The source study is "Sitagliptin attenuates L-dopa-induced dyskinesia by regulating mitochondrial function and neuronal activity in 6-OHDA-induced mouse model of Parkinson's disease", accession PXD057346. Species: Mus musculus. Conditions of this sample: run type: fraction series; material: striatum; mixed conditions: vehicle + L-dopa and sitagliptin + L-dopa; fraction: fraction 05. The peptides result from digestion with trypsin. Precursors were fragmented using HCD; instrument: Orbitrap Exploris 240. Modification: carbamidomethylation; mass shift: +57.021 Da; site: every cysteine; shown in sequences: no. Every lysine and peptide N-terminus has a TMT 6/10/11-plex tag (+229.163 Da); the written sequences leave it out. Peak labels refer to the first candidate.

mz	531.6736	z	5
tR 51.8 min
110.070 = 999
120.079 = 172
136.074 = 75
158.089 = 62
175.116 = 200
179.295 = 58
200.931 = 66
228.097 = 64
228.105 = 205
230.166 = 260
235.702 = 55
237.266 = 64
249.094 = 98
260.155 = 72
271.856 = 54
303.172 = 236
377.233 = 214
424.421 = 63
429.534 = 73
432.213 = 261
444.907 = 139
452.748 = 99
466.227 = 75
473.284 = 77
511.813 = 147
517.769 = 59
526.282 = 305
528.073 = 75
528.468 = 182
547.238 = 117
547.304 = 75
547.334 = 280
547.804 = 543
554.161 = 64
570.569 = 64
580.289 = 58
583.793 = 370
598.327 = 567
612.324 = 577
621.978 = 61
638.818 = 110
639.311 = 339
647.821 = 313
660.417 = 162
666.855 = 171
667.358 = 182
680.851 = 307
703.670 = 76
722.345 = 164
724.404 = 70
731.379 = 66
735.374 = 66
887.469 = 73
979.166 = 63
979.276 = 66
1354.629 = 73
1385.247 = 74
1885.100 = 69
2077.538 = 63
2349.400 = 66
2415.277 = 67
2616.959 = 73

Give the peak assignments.
175.116: y1, 303.172: y2, 432.213: y3, 547.238: y4, 452.748: y5^2, 526.282: y6^2, 583.793: y7^2, 647.821: y8^2, 722.345: y15^3, 377.233: b1, 547.334: b3, 660.417: b4, 547.804: b7^2, 612.324: b8^2, 680.851: b9^2, 158.089: y1-17, 887.469: y5-17, 517.769: y6-17^2, 638.818: y8-18^2, 639.311: y8-17^2, 528.073: prec-18^5, 473.284: KD internal, 735.374: DFKD internal, 110.070: imm H, 120.079: imm F, 136.074: imm Y, 230.166: cleaved tag

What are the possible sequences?
- FLGLYRDEHQDFKDEQR, probability 99%

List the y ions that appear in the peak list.
y1, y2, y3, y4, y5, y6, y7, y8 and y15.